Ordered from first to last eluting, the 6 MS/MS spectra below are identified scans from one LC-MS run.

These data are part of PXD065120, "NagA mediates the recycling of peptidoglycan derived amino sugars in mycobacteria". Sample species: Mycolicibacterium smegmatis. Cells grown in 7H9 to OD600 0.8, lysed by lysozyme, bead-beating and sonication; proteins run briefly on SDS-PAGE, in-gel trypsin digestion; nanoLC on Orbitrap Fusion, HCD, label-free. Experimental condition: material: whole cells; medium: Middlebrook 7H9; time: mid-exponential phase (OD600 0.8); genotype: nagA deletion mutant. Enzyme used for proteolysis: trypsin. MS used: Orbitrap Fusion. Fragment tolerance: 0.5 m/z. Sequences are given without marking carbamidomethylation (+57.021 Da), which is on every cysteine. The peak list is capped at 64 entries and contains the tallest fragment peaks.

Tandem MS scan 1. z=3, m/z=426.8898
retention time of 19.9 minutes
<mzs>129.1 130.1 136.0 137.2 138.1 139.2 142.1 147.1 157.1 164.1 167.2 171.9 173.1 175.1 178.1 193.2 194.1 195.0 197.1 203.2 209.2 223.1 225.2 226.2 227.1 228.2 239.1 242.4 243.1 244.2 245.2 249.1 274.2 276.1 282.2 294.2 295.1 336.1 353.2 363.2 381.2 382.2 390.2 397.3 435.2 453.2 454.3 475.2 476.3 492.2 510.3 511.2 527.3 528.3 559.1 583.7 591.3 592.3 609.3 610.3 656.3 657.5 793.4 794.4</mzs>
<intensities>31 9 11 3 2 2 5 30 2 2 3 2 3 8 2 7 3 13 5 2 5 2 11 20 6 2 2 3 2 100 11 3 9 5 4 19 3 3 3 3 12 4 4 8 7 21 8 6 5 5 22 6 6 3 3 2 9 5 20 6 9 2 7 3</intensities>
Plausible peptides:
- ITASLHEHSQR: fairly confident
Fragment annotation: 175.1 -> y(1); 197.1 -> b(2)-H2O; 390.2 -> y(3); 397.3 -> y(6)++; 510.3 -> y(4)-NH3; 511.2 -> y(4)-NH3 isotope; 527.3 -> y(4); 656.3 -> y(5); 793.4 -> y(6); 794.4 -> y(6) isotope

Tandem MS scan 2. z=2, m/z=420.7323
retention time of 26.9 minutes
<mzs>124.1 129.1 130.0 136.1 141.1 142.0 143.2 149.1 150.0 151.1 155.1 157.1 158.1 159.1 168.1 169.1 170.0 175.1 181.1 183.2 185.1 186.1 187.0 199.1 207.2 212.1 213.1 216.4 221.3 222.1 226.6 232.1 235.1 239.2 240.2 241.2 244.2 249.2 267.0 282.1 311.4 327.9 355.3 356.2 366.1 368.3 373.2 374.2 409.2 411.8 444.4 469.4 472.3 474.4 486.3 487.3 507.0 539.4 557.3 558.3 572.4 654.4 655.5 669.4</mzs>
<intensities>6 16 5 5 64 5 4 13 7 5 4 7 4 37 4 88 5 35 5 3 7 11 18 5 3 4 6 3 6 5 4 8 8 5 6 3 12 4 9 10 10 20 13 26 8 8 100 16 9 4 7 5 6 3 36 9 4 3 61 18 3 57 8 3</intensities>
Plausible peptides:
- GEPAIPTR: confident
Fragment annotation: 157.1 -> y(1)-H2O; 159.1 -> a(2); 169.1 -> b(2)-H2O; 175.1 -> y(1); 187.0 -> b(2); 327.9 -> y(6)++; 355.3 -> b(4) or y(3)-H2O; 356.2 -> y(3)-NH3; 373.2 -> y(3); 374.2 -> y(3) isotope; 486.3 -> y(4); 487.3 -> y(4) isotope; 539.4 -> y(5)-H2O; 557.3 -> y(5); 558.3 -> y(5) isotope; 654.4 -> y(6); 655.5 -> y(6) isotope

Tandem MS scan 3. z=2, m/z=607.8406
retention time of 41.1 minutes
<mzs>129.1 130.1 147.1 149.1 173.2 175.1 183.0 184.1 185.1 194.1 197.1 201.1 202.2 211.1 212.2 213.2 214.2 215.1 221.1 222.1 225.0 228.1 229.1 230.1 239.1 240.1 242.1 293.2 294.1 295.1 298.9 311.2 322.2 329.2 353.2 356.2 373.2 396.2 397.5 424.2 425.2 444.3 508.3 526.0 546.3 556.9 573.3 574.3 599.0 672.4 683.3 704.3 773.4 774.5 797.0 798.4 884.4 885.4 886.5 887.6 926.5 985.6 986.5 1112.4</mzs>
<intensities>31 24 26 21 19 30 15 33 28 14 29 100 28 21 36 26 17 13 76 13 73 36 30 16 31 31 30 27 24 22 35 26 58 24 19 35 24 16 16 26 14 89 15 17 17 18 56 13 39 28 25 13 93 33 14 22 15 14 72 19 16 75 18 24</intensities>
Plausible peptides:
- QTVLTVEAPTR: confident
Fragment annotation: 175.1 -> y(1); 212.2 -> b(2)-H2O; 230.1 -> b(2); 311.2 -> b(3)-H2O; 329.2 -> b(3); 356.2 -> y(3)-NH3; 373.2 -> y(3); 424.2 -> b(4)-H2O; 444.3 -> y(4); 573.3 -> y(5); 574.3 -> y(5) isotope; 599.0 -> precursor-H2O++; 672.4 -> y(6); 773.4 -> y(7); 774.5 -> y(7) isotope; 886.5 -> y(8); 887.6 -> y(8) isotope; 985.6 -> y(9); 986.5 -> y(9) isotope

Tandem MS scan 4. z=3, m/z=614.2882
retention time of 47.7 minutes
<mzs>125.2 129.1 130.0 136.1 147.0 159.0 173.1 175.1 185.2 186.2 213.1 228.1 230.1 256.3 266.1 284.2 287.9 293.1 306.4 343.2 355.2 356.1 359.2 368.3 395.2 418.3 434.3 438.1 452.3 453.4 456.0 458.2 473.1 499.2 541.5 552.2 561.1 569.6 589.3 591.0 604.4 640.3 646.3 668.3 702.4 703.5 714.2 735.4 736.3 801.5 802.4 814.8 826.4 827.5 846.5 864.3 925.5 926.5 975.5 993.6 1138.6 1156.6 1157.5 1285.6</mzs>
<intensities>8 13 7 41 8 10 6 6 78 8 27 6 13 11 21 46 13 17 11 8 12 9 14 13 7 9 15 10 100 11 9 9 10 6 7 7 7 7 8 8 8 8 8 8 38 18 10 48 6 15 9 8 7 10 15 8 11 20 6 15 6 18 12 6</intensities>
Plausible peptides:
- VLNDDGAYEEPWPAHK: confident
Fragment annotation: 129.1 -> y(1)-H2O; 136.1 -> immonium Y; 147.0 -> y(1); 159.0 -> immonium W; 185.2 -> a(2); 213.1 -> b(2); 266.1 -> y(2)-H2O; 284.2 -> y(2); 343.2 -> b(7)++; 355.2 -> y(3); 368.3 -> y(6)++; 434.3 -> y(4)-H2O; 452.3 -> y(4); 453.4 -> y(4) isotope; 668.3 -> b(7)-NH3; 735.4 -> y(6); 736.3 -> y(6) isotope; 814.8 -> y(14)++; 846.5 -> y(7)-H2O; 975.5 -> y(8)-H2O; 993.6 -> y(8); 1138.6 -> y(9)-H2O; 1156.6 -> y(9); 1157.5 -> y(9) isotope

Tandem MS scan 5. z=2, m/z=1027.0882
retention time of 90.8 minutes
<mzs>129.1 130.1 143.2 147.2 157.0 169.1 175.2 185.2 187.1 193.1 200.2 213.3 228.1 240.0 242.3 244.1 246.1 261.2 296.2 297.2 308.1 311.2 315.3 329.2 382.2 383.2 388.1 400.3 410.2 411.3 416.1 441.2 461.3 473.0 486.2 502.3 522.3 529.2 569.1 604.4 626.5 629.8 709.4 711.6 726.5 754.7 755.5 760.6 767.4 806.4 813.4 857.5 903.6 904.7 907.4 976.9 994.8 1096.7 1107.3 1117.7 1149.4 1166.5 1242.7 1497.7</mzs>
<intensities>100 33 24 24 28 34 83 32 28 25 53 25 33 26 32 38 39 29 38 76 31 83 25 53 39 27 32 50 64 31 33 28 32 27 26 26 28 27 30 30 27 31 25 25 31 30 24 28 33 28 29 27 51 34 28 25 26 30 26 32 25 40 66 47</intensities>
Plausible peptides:
- AGLSVKPGTPLEPYLEILR: confident
Fragment annotation: 129.1 -> b(2); 175.2 -> y(1); 242.3 -> b(3); 311.2 -> b(4)-H2O; 329.2 -> b(4); 400.3 -> a(5); 410.2 -> b(5)-H2O; 626.5 -> y(5)-NH3; 806.4 -> y(6); 813.4 -> y(14)++; 903.6 -> y(7); 904.7 -> y(7) isotope; 1242.7 -> y(10); 1497.7 -> y(13)

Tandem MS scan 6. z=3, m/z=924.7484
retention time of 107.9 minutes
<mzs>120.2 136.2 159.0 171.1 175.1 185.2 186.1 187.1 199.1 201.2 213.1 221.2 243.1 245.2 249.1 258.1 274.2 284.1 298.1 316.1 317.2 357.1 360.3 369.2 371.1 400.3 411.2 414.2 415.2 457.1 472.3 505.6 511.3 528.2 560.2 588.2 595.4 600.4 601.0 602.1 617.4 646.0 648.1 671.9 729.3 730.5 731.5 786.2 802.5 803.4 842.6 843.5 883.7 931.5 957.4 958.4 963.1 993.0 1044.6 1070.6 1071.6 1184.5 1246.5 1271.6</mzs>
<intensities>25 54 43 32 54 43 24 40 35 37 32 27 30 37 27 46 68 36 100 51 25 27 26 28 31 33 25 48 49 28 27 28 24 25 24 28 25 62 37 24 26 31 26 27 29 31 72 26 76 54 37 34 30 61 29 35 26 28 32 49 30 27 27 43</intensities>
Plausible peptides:
- LVDYDFTAAMEDELDEIANGQEQR: fairly confident
Fragment annotation: 120.2 -> immonium F; 136.2 -> immonium Y; 175.1 -> y(1); 185.2 -> a(2); 213.1 -> b(2); 560.2 -> y(4); 588.2 -> b(5)-H2O; 617.4 -> y(5); 731.5 -> y(6); 802.5 -> y(7); 1044.6 -> y(9)